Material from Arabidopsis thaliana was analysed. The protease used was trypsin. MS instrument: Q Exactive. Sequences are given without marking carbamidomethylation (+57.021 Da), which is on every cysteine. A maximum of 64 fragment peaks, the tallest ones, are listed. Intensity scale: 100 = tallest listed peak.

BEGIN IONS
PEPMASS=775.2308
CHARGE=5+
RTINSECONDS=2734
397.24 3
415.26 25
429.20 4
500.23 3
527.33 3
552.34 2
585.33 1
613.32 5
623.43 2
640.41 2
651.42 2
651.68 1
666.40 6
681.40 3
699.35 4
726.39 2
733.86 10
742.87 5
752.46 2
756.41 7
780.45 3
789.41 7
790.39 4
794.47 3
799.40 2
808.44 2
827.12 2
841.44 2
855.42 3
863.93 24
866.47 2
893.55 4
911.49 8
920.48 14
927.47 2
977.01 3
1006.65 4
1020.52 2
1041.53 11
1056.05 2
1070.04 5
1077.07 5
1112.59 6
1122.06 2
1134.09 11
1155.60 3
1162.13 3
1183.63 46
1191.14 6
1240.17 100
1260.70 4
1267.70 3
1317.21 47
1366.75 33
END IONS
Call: VGVAGVM[Oxidation]SHISTGGGASLELLEGKVLPGVIALDEAIPVTV
Certainty: good
Mods: oxidation on M7 | Molecular formula: C172H291N43O55S | Calculated mass: 3871.1016 Da | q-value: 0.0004 | Source protein: Phosphoglycerate kinase 1, chloroplastic (PGK1, Q9LD57) | Residues: 442-481 | Observed mass: 3871.118 Da | Residues the ladder does not order: V1-T12, G13-A16, P27-G28, I30-I36, P37-V40
Assigned peaks: 415.26 is y4; 1155.60 is b12; 699.35 is b16^2; 742.87 is b17^2; 799.40 is b18^2; 863.93 is b19^2; 920.48 is b20^2; 977.01 is b21^2; 1041.53 is b22^2; 1070.04 is b23^2; 1134.09 is b24^2; 756.41 is b24^3; 1183.63 is b25^2; 789.41 is b25^3; 1240.17 is b26^2; 827.12 is b26^3; 1317.21 is b28^2; 1366.75 is b29^2; 911.49 is b29^3; 397.24 is y4-H2O; 733.86 is b17-H2O^2; 790.39 is b18-H2O^2; 429.20 is internal ALDE